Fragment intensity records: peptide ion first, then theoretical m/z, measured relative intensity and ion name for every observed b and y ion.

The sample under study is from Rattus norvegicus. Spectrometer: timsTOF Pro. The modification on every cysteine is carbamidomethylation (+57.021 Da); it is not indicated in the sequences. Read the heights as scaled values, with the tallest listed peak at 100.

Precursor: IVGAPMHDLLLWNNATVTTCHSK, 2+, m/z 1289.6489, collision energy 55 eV
632.282 82 y5
832.398 100 y7
1047.566 78 b10
1118.526 72 y10
1160.650 70 b11

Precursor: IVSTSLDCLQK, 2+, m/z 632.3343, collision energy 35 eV
213.160 100 b2
300.192 83 b3
488.271 23 b5
548.286 57 y4
663.313 81 y5
776.397 61 y6
863.429 55 y7
876.413 46 b8
964.477 37 y8
1051.509 38 y9
1150.577 20 y10

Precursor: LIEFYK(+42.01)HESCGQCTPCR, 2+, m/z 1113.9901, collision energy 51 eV
432.202 52 y3
503.286 93 b4
533.250 79 y4
693.281 100 y5
821.339 43 y6
836.455 26 b6
878.361 83 y7
973.514 45 b7
1038.391 26 y8
1102.557 27 b8
1125.423 52 y9
1254.466 42 y10
1391.525 35 y11
1694.730 47 b13

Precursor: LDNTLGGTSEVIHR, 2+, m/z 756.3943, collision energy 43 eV
312.178 44 y2
425.262 51 y3
444.209 100 b4
524.330 39 y4
557.293 16 b5
653.373 40 y5
671.336 35 b7
740.405 29 y6
841.453 28 y7
898.474 69 y8
955.496 81 y9
1068.580 25 y10
1169.627 32 y11

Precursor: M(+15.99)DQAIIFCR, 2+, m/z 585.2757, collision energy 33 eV
263.070 48 b2
335.150 48 y2
391.128 36 b3
462.165 59 b4
482.218 39 y3
575.249 18 b5
595.302 100 y4
688.333 26 b6
708.386 72 y5
779.423 41 y6
907.482 57 y7
995.432 25 b8
1022.509 26 y8

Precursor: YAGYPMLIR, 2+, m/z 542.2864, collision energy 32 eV
235.108 49 b2
292.129 43 b3
401.287 39 y3
532.328 24 y4
629.380 100 y5
792.444 28 y6
849.465 96 y7
920.502 36 y8

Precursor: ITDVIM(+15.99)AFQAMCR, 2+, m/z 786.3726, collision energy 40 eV
330.166 51 b3
335.150 47 y2
429.234 26 b4
466.190 64 y3
537.227 63 y4
542.318 55 b5
665.286 34 y5
689.354 36 b6
760.391 23 b7
812.354 100 y6
883.391 32 y7
907.459 41 b8
1030.427 43 y8
1035.518 39 b9
1106.555 6 b10
1143.511 47 y9

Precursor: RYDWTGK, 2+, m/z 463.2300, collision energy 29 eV
204.134 8 y2
305.182 24 y3
435.199 100 b3
491.261 24 y4
606.288 41 y5
621.278 41 b4
722.326 22 b5
769.352 20 y6
779.347 62 b6

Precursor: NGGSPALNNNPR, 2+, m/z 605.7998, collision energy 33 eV
386.215 65 y3
500.258 100 y4
597.299 77 b7
614.300 23 y5
727.385 47 y6
798.422 60 y7
895.474 77 y8

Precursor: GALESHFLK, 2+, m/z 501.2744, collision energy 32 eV
260.197 41 y2
407.265 65 y3
544.324 6 y4
595.283 29 b6
631.356 32 y5
742.352 26 b7
760.399 100 y6
855.436 25 b8
873.483 28 y7

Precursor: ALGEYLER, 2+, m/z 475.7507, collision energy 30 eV
242.150 20 b3
371.193 27 b4
417.246 53 y3
580.309 36 y4
709.352 6 y5
766.373 100 y6
879.457 17 y7

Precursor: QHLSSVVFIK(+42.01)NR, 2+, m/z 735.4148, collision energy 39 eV
266.125 50 b2
289.162 53 y2
379.209 28 b3
459.267 41 y3
572.352 41 y4
719.420 100 y5
751.410 60 b7
818.488 53 y6
898.478 30 b8
917.557 22 y7
1004.589 17 y8
1091.621 38 y9
1204.705 25 y10

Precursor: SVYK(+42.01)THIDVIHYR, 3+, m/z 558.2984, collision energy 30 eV
294.666 43 y4++
338.182 52 y2
475.241 53 y3
520.277 26 b4
526.785 50 y8++
577.309 51 y9++
588.325 17 y4
662.362 66 y10++
668.356 29 b11++
687.394 27 y5
743.894 100 y11++
793.428 20 y12++
802.421 40 y6
871.467 13 b7
915.505 50 y7
986.494 17 b8
1052.564 18 y8
1085.563 21 b9
1153.611 14 y9